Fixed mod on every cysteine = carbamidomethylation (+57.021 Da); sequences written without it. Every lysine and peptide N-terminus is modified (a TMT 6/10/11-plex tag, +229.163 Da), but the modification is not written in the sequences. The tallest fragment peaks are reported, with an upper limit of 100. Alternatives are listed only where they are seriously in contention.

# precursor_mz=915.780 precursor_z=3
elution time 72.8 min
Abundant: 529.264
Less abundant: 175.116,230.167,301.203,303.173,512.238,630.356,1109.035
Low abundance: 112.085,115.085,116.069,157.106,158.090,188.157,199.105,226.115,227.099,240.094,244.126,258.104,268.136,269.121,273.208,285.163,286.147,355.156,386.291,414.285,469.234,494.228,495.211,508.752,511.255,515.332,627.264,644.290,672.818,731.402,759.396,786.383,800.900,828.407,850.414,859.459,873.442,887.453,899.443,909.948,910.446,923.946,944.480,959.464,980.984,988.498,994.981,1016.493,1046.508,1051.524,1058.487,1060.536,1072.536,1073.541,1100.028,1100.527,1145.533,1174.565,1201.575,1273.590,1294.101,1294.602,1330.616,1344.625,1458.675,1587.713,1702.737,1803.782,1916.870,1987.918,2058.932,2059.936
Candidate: ALTDEQEEQAARQFAALDPEQR
Confidence in the match: very strong, 99%
Other possibilities: none in contention
PTMs: only the fixed ones; Monoisotopic mass: 2744.3568 Da; Observed mass: 2744.318 Da; Order not fixed by the main ion series: A11-R12, P19-E20
Matched peaks: 112.085 is imm R-NH3, 157.106 is y1-H2O+, 158.090 is y1-NH3+, 175.116 is y1+, 199.105 is int. PE-CO, 227.099 is int. PE, 230.167 is intact tag, 240.094 is int. EQ-H2O, 258.104 is int. EQ, 273.208 is a1+, 285.163 is y2-H2O+, 286.147 is y2-NH3+, 301.203 is b1+, 303.173 is y2+, 355.156 is int. PEQ, 386.291 is a2+, 414.285 is b2+, 511.255 is y4-H2O+, 512.238 is y4-NH3+, 515.332 is b3+, 529.264 is y4+, 627.264 is y5-NH3+, 630.356 is b4+, 644.290 is y5+, 731.402 is a5+, 759.396 is b5+, 786.383 is b12++, 800.900 is y14++, 828.407 is y7+, 850.414 is b13++, 859.459 is a6+, 887.453 is b6+, 899.443 is y8+, 923.946 is b14++, 959.464 is b15++, 988.498 is a7+, 994.981 is b16++, 1016.493 is b7+, 1046.508 is y9+, 1051.524 is b17++, 1058.487 is y18++, 1100.028 is b18-H2O++, 1100.527 is b18-NH3++, 1109.035 is b18++, 1145.533 is b8+, 1174.565 is y10+, 1273.590 is b9+, 1344.625 is b10+

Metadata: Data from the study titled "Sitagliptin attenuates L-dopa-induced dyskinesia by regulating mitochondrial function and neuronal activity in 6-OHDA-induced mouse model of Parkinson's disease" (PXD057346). Sample origin: Mus musculus. Sample conditions: run type: fraction series; material: striatum; mixed conditions: vehicle + L-dopa and sitagliptin + L-dopa; fraction: fraction 01. The proteins were cleaved with trypsin. Mass spectrometer: Orbitrap Exploris 240. Fragmentation method: HCD.